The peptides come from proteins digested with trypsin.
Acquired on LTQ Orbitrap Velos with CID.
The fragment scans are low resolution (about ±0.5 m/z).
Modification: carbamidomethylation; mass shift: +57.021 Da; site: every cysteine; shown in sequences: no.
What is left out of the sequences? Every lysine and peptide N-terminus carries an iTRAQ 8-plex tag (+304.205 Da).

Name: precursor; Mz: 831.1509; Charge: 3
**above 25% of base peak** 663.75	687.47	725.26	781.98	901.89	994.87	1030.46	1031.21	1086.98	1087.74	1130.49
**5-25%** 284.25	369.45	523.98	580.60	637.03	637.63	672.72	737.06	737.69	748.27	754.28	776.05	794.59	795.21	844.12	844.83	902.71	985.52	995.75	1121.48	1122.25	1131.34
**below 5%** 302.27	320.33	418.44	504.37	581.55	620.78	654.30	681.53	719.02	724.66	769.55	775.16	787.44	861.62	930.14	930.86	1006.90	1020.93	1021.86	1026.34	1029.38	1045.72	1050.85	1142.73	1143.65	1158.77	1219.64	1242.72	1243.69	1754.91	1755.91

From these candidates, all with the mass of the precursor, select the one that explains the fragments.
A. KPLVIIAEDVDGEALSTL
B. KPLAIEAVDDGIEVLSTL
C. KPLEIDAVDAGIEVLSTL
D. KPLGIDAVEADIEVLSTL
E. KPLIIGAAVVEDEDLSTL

KPLVIIAEDVDGEALSTL, listed as A. Ion matches (b and y): 19 for A, 8 for B, 9 for C, 7 for D and 8 for E.

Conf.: near certain
Interpreted peaks: 302.27 y3-18, 320.33 y3, 369.45 b1^2+, 504.37 y5, 523.98 b4^2+, 580.60 b5^2+, 637.03 b6^2+, 672.72 b7^2+, 737.06 b8^2+, 737.69 b1, 787.44 y8-18, 794.59 b9^2+, 844.12 b10^2+, 901.89 b11^2+, 930.14 b12^2+, 985.52 b13-18^2+, 994.87 b13^2+, 1030.46 b14^2+, 1086.98 b15^2+, 1130.49 b16^2+ or y11-18, 1142.73 b5-17, 1219.64 y12, 1754.91 y17, 1755.91 y17 13C